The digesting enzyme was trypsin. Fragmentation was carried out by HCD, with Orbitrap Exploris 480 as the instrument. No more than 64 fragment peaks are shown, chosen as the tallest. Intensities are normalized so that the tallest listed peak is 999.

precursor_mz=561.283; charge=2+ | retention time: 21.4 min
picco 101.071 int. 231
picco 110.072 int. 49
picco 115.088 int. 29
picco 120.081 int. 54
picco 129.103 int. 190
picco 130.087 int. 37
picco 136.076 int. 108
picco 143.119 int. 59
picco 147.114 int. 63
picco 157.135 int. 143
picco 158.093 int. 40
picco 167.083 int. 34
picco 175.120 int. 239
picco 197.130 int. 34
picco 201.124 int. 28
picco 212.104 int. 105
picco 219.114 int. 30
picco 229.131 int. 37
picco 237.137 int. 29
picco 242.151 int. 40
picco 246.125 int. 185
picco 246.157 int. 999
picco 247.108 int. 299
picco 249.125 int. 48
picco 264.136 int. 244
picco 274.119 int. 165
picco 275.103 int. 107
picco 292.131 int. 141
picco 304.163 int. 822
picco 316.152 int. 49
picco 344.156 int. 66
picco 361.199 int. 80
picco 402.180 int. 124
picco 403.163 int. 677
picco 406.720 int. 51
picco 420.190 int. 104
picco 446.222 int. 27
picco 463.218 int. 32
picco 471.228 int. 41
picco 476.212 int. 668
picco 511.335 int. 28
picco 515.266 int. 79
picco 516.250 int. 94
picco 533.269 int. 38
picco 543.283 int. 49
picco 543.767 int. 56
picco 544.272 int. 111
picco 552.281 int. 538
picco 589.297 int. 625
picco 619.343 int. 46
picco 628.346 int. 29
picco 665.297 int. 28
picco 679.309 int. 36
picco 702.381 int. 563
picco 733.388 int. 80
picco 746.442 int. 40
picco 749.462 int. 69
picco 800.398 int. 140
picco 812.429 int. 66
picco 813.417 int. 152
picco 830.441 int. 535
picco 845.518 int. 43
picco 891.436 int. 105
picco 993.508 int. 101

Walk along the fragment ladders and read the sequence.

Precursor neutral mass is 1120.551 Da (m/z 561.283, charge state 2+).

y series, read from the C-terminus, starting from water plus a proton (19.018):
y1 175.120: +156.102 = R
y2 304.163: +129.043 = E
y4 476.212: +172.049 = a mass that would fit D + G
y5 589.297: +113.085 = L/I
y6 702.381: +113.084 = L/I
y7 830.441: +128.060 = Q
y8 993.508: +163.067 = Y
MH+ minus the last y ion: 128.05 = Q

b ladder as read from the N-terminus, with a proton (1.007) as the base:
b2 292.131: +291.124 = a mass that would fit Q + Y
b3 420.190: +128.059 = Q
b4 533.269: +113.079 = L/I

These singly charged ions give only part of the sequence: QYQLL[172.049]ER. Mass does not tell L from I, so L stands for either.

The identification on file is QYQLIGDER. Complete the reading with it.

172.049 = GD (calculated 172.048)
Calculated mass 1120.551 Da; observed 1120.551 Da.

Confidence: very high, 99%
Labelled peaks:
m/z 304.163: y2
m/z 403.163: b3-17
m/z 476.212: y4
m/z 589.297: y5
m/z 702.381: y6
m/z 552.281: precursor-18(2+)
m/z 830.441: y7
m/z 264.136: a2
m/z 175.120: y1
m/z 101.071: a1
m/z 274.119: b2-18
m/z 813.417: y7-17
m/z 292.131: b2
m/z 800.398: b7-18
m/z 402.180: b3-18
m/z 136.076: Y immonium
m/z 275.103: b2-17
m/z 420.190: b3
m/z 993.508: y8
m/z 516.250: b4-17
m/z 515.266: b4-18
m/z 812.429: y7-18
m/z 406.720: y7-18(2+)
m/z 242.151: int. QL
m/z 158.093: y1-17
m/z 533.269: b4
m/z 628.346: b5-18